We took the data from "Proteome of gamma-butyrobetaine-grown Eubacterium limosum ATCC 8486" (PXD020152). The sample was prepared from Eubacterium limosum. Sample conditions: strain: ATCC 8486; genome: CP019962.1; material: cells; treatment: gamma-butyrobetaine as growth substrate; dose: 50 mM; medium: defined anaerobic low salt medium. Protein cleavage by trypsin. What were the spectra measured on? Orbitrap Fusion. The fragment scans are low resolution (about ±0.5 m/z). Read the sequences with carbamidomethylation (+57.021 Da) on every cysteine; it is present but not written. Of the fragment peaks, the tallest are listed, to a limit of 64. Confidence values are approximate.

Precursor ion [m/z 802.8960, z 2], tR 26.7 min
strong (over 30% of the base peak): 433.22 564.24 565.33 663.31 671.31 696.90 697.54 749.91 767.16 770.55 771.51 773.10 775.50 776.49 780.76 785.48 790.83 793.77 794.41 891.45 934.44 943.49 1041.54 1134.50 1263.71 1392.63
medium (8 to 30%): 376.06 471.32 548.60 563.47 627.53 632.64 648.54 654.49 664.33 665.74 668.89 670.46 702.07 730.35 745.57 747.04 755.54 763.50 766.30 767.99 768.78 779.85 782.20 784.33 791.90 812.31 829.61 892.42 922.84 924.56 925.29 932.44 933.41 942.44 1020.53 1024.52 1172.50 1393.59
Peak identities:
433.22: y4
564.24: y5 +M
663.31: y6 +V
776.49: y7 +I
891.45: y8 +D
1020.53: y9 +E
1134.50: y10 +N
1263.71: y11 +E
1392.63: y12 +E
696.90: y12^2
471.32: b4
942.44: b8
1041.54: b9 +V
1172.50: b10 +M
812.31: b7-NH3
1024.52: b9-NH3
793.77: parent-H2O^2
565.33: y5 13C
664.33: y6 13C
892.42: y8 13C
1393.59: y12 13C
Hits:
#1 LVEENEDIVMGTQK - confident, 99%
Mods: none; Calculated mass: 1603.7763 Da; Intensity explained: 40%; Protein: DNA gyrase subunit A (gyrA, A0AAC9QRL4); Residues: 662-675; Organism: Eubacterium limosum; Residues whose order the peaks leave open: L1-V2, G11-K14